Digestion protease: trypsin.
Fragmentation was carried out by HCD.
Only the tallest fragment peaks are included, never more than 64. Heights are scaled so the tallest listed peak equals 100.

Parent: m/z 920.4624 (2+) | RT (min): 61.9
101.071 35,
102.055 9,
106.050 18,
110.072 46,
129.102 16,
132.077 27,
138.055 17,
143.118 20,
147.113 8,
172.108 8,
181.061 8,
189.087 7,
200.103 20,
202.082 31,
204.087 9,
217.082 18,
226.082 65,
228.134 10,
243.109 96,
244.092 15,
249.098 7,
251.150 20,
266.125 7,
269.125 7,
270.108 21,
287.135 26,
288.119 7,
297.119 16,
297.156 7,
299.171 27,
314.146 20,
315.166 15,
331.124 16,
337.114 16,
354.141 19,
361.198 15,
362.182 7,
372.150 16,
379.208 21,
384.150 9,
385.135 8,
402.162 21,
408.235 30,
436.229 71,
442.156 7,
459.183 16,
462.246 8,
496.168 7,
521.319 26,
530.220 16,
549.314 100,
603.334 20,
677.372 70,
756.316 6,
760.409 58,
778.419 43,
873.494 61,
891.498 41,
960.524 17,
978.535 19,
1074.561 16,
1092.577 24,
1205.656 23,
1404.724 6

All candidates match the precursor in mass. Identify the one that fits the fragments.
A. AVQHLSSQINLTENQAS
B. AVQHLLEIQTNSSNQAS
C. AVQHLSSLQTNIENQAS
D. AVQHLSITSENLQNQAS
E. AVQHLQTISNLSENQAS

It is E, AVQHLQTISNLSENQAS. Ion matches (b and y): 5 for A, 5 for B, 5 for C, 5 for D and 11 for E.

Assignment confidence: firm
Ions assigned:
| m/z | ion |
|---|---|
| 549.31 | b5 |
| 243.11 | internal NQ |
| 436.23 | b4 |
| 677.37 | b6 |
| 226.08 | internal EN-H2O |
| 873.49 | b8-H2O |
| 760.41 | b7-H2O |
| 110.07 | imm. H |
| 778.42 | b7 |
| 891.50 | b8 |
| 101.07 | imm. Q |
| 202.08 | internal SN |
| 408.24 | a4 |
| 299.17 | b3 |
| 287.14 | y3-H2O |
| 521.32 | a5 |
| 1092.58 | b10 |
| 1205.66 | b11 |
| 379.21 | internal QHL |
| 402.16 | y4-NH3 |
| 314.15 | internal NQA |
| 251.15 | internal HL |
| 603.33 | b11++ |
| 143.12 | a2 |
| 200.10 | internal QA |
| 978.54 | b9 |
| 354.14 | internal ENQ-H2O |
| 217.08 | internal SE |
| 106.05 | y1 |
| 960.52 | b9-H2O |
| 530.22 | y5-H2O |
| 459.18 | internal SENQ |
| 1074.56 | b10-H2O |
| 372.15 | internal ENQ |
| 331.12 | internal SEN |
| 315.17 | internal ISN |
| 244.09 | internal EN |
| 228.13 | internal VQ |
| 102.06 | imm. E |
| 172.11 | internal QA-CO |
| 297.16 | internal ISN-H2O |
| 288.12 | y3-NH3 |
| 266.13 | internal QH |
| 189.09 | internal SE-CO |